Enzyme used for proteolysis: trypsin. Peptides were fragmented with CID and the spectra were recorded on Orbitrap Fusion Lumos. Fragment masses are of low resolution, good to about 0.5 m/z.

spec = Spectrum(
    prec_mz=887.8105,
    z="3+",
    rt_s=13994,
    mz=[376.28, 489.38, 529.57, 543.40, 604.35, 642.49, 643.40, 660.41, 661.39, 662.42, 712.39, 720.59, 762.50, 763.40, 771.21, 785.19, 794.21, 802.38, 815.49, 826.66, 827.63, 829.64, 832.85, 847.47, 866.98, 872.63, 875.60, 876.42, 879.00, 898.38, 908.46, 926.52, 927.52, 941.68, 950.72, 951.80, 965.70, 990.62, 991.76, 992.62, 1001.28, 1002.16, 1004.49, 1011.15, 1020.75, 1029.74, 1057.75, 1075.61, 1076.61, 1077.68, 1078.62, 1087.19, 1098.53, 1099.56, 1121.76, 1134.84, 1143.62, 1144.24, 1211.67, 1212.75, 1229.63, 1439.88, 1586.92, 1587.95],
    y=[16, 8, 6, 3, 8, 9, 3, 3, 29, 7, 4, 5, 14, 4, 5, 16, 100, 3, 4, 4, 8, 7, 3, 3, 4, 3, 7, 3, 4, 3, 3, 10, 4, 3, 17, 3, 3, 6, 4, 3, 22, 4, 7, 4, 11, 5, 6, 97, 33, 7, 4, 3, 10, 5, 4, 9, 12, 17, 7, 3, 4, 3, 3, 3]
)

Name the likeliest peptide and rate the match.
* [TMT6plex]-LSLVC[Carbamidomethyl]DSAPGPITMDLTGDLK[TMT6plex] (confident, 99%)

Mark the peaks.
y13^2 = 794.21, b8 = 1075.61, b8+i = 1076.61, y4 = 661.39, b17^2 = 1001.28, b16^2 = 950.72, y1 = 376.28, y13-18^2 = 785.19, y5 = 762.50, b20^2 = 1143.62, b18-18^2 = 1020.75, b4 = 642.49, b20-18^2 = 1134.84, y3 = 604.35, b14-18^2 = 827.63, y2 = 489.38, y14^2 = 829.64, b10-18 = 1211.67, y6 = 875.60, y4+i = 662.42, b7 = 1004.49, y7 = 990.62, b18^2 = 1029.74, b12^2 = 720.59, b10 = 1229.63, y8 = 1121.76, y5+i = 763.40, y7+i = 991.76, b3 = 543.40, b10-18+i = 1212.75, y13+i = 1587.95, b19^2 = 1087.19, b12 = 1439.88, b5 = 802.38, y13 = 1586.92, y6+i = 876.42

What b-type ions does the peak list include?
b3, b4, b5, b7, b8, b10, b12, b16, b17, b18, b19 and b20.